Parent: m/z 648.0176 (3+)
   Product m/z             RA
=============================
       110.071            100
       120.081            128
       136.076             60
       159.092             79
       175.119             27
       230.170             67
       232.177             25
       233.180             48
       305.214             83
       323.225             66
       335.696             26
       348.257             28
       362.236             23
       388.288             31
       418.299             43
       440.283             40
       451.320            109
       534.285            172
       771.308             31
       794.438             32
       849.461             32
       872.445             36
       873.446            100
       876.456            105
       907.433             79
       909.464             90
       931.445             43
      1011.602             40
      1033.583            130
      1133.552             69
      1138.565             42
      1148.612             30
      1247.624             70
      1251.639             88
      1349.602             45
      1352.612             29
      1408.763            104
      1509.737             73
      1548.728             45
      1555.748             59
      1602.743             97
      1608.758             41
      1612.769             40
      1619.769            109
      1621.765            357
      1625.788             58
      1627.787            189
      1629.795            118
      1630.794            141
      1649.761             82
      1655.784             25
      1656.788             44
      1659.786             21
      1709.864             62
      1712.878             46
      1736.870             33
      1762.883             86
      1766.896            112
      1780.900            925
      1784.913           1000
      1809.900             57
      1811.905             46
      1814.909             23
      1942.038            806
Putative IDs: {"[+304.2071]-GGDLFDAITSSTK[+304.2071] with a sodium ion in place of a proton (+21.982 Da) (unlocalised)": "35%"}
Neutral mass: 1941.031 Da
Marked peaks:
ion	m/z
y1	451.320
y7	1011.602
y8	1148.612
y10	1408.763
b1	362.236
b3	534.285
b5	794.438
b6	931.445
p	1942.038
immonium F	120.081
whole tag	305.214

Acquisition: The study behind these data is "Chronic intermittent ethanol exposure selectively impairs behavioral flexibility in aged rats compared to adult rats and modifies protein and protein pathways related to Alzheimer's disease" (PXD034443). Species: Rattus norvegicus. Sample details: material: hippocampus; time: aged (70 weeks old at start); tmt mix: ethanol gavage and water gavage rats; fraction: 8. Protein digestion was performed with trypsin. The spectra were recorded on Q Exactive HF.